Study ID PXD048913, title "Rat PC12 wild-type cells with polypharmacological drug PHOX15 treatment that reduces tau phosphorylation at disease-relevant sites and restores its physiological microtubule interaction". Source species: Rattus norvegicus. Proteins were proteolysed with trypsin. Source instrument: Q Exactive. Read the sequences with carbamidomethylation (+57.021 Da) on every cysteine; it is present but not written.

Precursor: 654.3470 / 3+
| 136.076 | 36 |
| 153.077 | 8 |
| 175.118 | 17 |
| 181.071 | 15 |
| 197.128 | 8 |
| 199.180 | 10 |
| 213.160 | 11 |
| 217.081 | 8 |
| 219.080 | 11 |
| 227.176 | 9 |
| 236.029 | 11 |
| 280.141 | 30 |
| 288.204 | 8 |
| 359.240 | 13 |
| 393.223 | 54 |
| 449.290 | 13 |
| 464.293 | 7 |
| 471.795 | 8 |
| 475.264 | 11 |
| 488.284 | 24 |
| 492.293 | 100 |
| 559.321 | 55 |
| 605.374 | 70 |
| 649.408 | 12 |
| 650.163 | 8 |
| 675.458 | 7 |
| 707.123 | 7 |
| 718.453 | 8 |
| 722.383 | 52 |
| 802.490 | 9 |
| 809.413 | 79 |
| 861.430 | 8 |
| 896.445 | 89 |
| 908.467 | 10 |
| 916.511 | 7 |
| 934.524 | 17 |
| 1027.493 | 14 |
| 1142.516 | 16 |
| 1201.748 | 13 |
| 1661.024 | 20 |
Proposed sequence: (carb)-HVLVILTDMSSYAEALR - 0.90
Elemental formula: C86H141N23O27S | Share of listed intensity explained: 83% | Cleavages seen: 16 of 16 | Neutral mass: 1960.019 Da
Ions assigned: 492.29 is b4, 896.45 is y8, 809.41 is y7, 605.37 is b5, 559.32 is y5, 393.22 is b3, 722.38 is y6, 136.08 is immonium Y, 280.14 is b2, 488.28 is y4, 175.12 is y1, 934.52 is b8, 1142.52 is y10, 181.07 is b1, 1027.49 is y9, 359.24 is y3, 219.08 is int. MS, 213.16 is int. VL, 199.18 is int. IL-CO, 227.18 is int. IL, 288.20 is y2, 153.08 is a1, 217.08 is int. TD, 718.45 is b6, 916.51 is b8-H2O